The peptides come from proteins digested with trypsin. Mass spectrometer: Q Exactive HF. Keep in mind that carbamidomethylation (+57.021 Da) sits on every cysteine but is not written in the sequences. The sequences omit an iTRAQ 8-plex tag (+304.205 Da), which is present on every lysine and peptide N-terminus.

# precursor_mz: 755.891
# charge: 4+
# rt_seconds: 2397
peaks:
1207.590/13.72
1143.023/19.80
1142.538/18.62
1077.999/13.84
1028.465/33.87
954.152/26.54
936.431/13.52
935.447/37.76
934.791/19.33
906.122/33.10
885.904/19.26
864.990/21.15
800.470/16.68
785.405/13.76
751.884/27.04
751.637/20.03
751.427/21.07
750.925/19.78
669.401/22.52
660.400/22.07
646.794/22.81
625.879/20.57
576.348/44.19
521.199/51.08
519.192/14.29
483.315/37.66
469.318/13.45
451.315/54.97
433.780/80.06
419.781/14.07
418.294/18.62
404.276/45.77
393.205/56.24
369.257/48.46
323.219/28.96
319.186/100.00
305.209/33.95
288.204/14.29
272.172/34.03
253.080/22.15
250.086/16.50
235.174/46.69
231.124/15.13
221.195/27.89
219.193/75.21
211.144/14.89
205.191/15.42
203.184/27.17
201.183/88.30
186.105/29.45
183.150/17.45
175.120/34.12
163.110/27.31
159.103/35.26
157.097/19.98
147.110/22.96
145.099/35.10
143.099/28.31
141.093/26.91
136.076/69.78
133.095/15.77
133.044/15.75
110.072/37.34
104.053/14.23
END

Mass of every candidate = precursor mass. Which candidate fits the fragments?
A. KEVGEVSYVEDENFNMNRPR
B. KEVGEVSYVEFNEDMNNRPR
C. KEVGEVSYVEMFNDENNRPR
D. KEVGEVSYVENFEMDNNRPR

C

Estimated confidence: 99%
Fragment annotation: {"y1": 175.120, "y2": 272.172, "y6": 785.405, "y6++": 393.205, "y10++": 646.794, "y14++": 885.904, "y15++": 935.447, "y17++": 1028.465, "y18++": 1077.999, "y19++": 1142.538, "b1++": 369.257, "b2++": 433.780, "b3++": 483.315, "b5++": 576.348, "b6++": 625.879, "b7++": 669.401, "b8++": 750.925, "b9++": 800.470, "b10++": 864.990, "b7-H2O++": 660.400, "parent-NH3++++": 751.637, "imm M": 104.053, "imm Y": 136.076, "b8++ iso1": 751.427, "parent-NH3++++ iso1": 751.884}